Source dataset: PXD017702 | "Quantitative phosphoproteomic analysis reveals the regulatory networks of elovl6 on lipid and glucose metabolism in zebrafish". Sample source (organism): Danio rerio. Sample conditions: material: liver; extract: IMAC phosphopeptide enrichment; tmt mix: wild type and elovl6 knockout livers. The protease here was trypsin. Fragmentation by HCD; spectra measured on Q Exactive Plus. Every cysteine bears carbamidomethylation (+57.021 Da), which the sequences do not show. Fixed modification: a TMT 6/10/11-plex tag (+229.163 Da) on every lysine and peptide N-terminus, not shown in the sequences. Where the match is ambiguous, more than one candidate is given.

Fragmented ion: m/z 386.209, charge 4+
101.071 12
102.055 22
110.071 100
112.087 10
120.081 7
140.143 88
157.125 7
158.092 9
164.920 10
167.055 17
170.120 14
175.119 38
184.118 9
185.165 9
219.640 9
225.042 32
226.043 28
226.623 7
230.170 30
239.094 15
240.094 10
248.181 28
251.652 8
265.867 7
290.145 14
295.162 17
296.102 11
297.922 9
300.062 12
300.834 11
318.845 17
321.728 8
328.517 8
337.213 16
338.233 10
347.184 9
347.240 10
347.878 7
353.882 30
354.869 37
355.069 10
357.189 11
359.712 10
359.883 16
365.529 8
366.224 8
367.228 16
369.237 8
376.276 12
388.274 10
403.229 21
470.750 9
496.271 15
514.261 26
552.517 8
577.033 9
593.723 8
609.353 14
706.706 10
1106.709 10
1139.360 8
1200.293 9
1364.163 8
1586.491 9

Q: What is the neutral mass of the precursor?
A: 1540.807 Da, obtained as 4 × (m/z − 1.00728).

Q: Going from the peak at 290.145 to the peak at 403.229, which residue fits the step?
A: Subtraction gives 113.084, which matches the residue mass of leucine or isoleucine (L/I) (113.084).

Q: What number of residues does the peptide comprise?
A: 11 residues.

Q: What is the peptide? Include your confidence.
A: HELHHGAQLDR (confidence 0.99)

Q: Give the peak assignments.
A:
101.071 Imm-Q
102.055 Imm-E
110.071 Imm-H
112.087 Imm-R-NH3
158.092 y1-NH3
175.119 y1
184.118 b1^2+
230.170 whole tag
290.145 y2
295.162 b5^3+
367.228 b1
403.229 y3
470.750 b6^2+
496.271 b2
514.261 y4-NH3
609.353 b3

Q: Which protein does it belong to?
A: Hemopexin (hpx, Q6PHG2), residues 40 to 50.

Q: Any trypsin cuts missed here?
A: No site was missed.